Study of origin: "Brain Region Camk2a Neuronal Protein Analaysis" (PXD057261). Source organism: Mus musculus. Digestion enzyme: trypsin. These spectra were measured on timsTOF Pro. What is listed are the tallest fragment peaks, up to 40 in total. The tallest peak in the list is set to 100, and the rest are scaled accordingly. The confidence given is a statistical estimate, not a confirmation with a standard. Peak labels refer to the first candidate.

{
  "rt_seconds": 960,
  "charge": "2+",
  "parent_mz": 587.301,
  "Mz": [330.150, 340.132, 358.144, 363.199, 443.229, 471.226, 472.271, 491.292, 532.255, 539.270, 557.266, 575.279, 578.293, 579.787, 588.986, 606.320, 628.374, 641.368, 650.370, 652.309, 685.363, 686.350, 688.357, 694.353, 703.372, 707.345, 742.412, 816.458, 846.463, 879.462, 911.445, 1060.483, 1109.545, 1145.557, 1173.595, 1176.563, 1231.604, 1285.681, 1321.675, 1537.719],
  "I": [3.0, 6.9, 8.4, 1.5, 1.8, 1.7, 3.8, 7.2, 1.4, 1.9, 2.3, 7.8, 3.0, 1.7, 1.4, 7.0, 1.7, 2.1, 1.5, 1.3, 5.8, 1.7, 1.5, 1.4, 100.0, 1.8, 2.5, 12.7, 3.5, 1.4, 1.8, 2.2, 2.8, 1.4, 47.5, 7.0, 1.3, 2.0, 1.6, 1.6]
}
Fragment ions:
y(4)	491.292
y(5) +D	606.320
y(6) +P	703.372
y(7) +L	816.458
b(3) +C[Pyro-carbamidomethyl]TI	358.144
b(4) +L	471.226
y(6)-H2O	685.363
y(6)-NH3	686.350
b(3)-H2O	340.132
a(3)	330.150
a(4)	443.229
precursor-H2O(2+)	578.293
precursor	1173.595
int. PDTSR	557.266
Candidate: C[Pyro-carbamidomethyl]TILPDTSRK (confidence 40%)